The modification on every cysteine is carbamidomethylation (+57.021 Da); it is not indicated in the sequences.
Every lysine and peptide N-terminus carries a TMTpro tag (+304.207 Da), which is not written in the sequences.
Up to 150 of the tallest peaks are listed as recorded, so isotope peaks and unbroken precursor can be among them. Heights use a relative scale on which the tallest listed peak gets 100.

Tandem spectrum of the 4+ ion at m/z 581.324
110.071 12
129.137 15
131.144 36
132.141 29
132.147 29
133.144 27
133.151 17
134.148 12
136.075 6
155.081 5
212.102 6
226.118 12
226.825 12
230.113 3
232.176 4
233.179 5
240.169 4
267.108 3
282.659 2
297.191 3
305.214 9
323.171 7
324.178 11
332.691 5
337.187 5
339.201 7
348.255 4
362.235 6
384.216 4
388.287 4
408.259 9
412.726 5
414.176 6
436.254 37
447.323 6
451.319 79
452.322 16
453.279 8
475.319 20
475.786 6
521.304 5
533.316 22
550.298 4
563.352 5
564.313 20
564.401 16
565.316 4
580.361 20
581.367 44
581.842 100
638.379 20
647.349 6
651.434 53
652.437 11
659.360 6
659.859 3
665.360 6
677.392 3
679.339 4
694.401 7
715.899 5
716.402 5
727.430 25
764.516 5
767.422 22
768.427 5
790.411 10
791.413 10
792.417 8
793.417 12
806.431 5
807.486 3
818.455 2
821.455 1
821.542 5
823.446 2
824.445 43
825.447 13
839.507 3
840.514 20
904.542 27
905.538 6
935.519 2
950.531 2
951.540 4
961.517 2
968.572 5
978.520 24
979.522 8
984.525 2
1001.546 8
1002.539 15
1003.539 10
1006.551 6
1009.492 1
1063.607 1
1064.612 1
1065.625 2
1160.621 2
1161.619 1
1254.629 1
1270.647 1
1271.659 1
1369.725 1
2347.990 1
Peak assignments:
451.319  y1+
694.401  y3+
807.486  y4+
904.542  y5+
521.304  y6++
659.360  y8++
715.899  y9++
436.254  b1+
564.313  b2+
665.360  b3+
793.417  b4+
647.349  b3-H2O+
806.431  b11-NH3++
408.259  a1+
414.176  internal-FEH
110.071  Imm-H
305.214  cleaved tag
129.137  reporter ion
131.144  reporter ion
132.141  reporter ion
132.147  reporter ion
133.144  reporter ion
133.151  reporter ion
134.148  reporter ion
452.322  y1+ M+1
565.316  b2+ M+1
659.859  y8++ M+1
716.402  y9++ M+1
905.538  y5+ M+1
Ranked matches:
* MQTQVLFEHPLNEK | firm, 99%
Modified residues: only the fixed ones
Elemental formula: C92[13C]14H170N22[15N]4O29S
Calculated mass: 2321.2699 Da
Matched intensity: 38%
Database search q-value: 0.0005
Precursor neutral mass: 2321.267 Da
Probable co-eluting peptide: GIYEGPGISIK (3+, m/z 581.35): b2+ 475.319, y2+ 564.401, b3+ 638.379, y3+ 651.434, y4+ 764.516, b4+ 767.422, y5+ 821.542, b5+ 824.445, b7+ 978.520

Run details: Cleaved with trypsin. Data acquired on Orbitrap Fusion Lumos.